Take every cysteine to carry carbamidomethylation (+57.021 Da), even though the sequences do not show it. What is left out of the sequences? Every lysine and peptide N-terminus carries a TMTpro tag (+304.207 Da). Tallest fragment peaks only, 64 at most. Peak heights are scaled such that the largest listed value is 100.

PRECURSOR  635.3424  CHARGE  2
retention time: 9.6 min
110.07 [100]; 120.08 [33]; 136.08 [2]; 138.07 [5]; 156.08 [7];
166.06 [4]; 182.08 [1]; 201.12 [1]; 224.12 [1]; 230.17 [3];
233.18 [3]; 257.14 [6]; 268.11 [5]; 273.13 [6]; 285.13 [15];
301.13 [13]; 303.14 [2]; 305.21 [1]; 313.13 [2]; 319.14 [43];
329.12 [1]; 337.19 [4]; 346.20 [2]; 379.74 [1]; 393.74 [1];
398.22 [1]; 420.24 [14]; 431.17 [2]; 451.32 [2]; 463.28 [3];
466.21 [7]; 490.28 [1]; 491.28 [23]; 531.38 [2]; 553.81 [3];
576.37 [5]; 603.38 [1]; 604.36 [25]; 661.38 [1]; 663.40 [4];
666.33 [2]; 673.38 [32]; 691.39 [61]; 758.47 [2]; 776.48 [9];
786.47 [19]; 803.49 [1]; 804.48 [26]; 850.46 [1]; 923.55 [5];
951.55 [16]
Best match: DAISIFHY
Certainty: confident
Close rivals: none in contention
PTMs: only the fixed ones
Error: -1.8 ppm
Cleavages seen: 7 of 7
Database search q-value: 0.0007
Source protein: Myelin protein P0 (MPZ, P25189)
Organism: Homo sapiens
Observed mass: 1268.670 Da
Peptide ends: one end was not made by the enzyme
Residues whose order the peaks leave open: none
Fragment ions: 110.07 (imm H), 120.08 (imm F), 136.08 (imm Y), 182.08 (y_1), 201.12 (internal-IS), 257.14 (internal-FH-CO), 285.13 (internal-FH), 301.13 (y_2-H2O), 305.21 (tag ion), 319.14 (y_2), 398.22 (internal-IFH), 420.24 (b_1), 463.28 (a_2), 466.21 (y_3), 491.28 (b_2), 576.37 (a_3), 604.36 (b_3), 663.40 (a_4), 666.33 (y_5), 673.38 (b_4-H2O), 691.39 (b_4), 776.48 (a_5), 786.47 (b_5-H2O), 804.48 (b_5), 923.55 (a_6), 951.55 (b_6)

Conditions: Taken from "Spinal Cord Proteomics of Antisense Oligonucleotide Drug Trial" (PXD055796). The sample under study is from Homo sapiens. The protease used was trypsin. These are HCD spectra acquired on Orbitrap Astral.